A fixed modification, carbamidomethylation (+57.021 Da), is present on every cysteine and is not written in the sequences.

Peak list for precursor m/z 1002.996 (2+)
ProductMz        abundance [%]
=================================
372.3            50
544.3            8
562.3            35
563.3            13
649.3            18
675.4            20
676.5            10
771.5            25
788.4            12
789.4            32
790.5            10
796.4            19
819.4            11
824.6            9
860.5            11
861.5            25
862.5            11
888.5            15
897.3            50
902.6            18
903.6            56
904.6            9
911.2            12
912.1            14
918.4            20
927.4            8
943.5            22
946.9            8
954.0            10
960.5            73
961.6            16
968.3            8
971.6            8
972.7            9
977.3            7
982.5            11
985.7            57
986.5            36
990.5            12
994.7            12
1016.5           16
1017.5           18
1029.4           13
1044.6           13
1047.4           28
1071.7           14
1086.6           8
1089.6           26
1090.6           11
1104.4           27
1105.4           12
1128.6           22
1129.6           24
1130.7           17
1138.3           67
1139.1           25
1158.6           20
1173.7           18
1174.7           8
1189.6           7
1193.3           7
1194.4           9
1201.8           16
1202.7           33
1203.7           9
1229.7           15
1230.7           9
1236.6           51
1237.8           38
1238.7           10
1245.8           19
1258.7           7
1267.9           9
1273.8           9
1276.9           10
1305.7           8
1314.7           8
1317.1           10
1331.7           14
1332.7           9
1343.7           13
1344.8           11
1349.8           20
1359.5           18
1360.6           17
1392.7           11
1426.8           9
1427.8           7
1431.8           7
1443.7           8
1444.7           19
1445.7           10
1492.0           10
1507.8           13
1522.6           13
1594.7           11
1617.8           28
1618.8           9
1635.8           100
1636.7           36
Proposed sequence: LAVQSFDDINNLIDEGNK
Chance of being right: 90%
PTMs: none
Elemental formula: C86H137N23O32
Share of listed intensity explained: 16%
Backbone bonds with an ion: 9 of 17
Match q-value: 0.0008
Neutral mass: 2003.977 Da
Interpreted peaks: 544.3 y5-H2O | 562.3 y5 | 563.3 y5 iso1 | 675.4 y6 | 676.5 y6 iso1 | 771.5 y7-NH3 | 788.4 y7 | 861.5 y15^2 | 902.6 y8 | 911.2 y16^2 | 1016.5 y9 | 1129.6 y10 | 1130.7 y10 iso1 | 1189.6 a11 | 1359.5 y12 | 1360.6 y12 iso1 | 1426.8 b13-NH3 | 1427.8 b13-NH3 iso1 | 1443.7 b13

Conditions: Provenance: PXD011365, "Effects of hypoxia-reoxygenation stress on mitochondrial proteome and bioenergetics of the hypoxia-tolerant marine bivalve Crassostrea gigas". Sample species: Magallana gigas. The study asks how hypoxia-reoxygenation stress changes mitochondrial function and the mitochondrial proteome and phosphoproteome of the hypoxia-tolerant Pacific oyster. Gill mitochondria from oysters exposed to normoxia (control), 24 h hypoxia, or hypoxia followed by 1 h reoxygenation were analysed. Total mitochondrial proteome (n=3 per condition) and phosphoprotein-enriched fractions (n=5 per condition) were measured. Recorded for this sample: material: gill mitochondria; extract: phosphoprotein-enriched mitochondrial proteins. Digestion was done with trypsin. Fragmented by CID. The fragment scans are low resolution (about ±0.5 m/z).